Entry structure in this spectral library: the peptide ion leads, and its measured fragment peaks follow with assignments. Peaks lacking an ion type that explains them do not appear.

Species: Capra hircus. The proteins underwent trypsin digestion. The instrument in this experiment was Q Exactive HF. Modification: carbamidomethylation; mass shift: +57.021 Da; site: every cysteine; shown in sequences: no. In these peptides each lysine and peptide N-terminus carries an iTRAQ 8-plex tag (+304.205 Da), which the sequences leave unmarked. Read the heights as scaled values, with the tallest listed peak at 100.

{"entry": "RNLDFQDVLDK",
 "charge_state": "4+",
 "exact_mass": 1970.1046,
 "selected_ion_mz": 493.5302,
 "x": [101.071, 305.210, 402.235, 451.314, 475.770, 539.799, 566.341, 597.312, 803.462],
 "ab": [7, 5, 46, 100, 8, 13, 15, 48, 6],
 "label": ["Imm-Q", "intact tag", "b(4)++", "y(1)", "b(5)++", "b(6)++", "y(2)", "b(7)++", "b(4)"]}
Confidence: 0.99

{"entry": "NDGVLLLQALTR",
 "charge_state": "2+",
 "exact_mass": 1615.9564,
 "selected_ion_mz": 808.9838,
 "x": [101.071, 112.087, 158.093, 175.119, 227.175, 242.150, 259.141, 270.182, 276.169, 313.186, 372.224, 389.251, 391.257, 419.252, 426.272, 460.287, 534.279, 571.319, 588.346, 591.299, 690.369, 701.428, 800.476, 803.451, 814.514, 916.539, 927.598, 1026.668, 1029.628, 1083.688, 1198.710],
 "ab": [8, 8, 7, 39, 5, 7, 10, 7, 9, 11, 5, 7, 5, 29, 7, 11, 39, 5, 13, 19, 34, 19, 10, 35, 20, 28, 29, 6, 10, 100, 22],
 "label": ["Imm-Q", "Imm-R-NH3", "y(1)-NH3", "y(1)", "int LL", "int LQ", "y(2)-NH3", "int GVL", "y(2)", "int LQA", "y(3)-NH3", "y(3)", "a(1)", "b(1)", "int LLQA", "y(4)", "b(2)", "y(5)-NH3", "y(5)", "b(3)", "b(4)", "y(6)", "precursor-NH3++", "b(5)", "y(7)", "b(6)", "y(8)", "y(9)", "b(7)", "y(10)", "y(11)"]}
Confidence: 0.99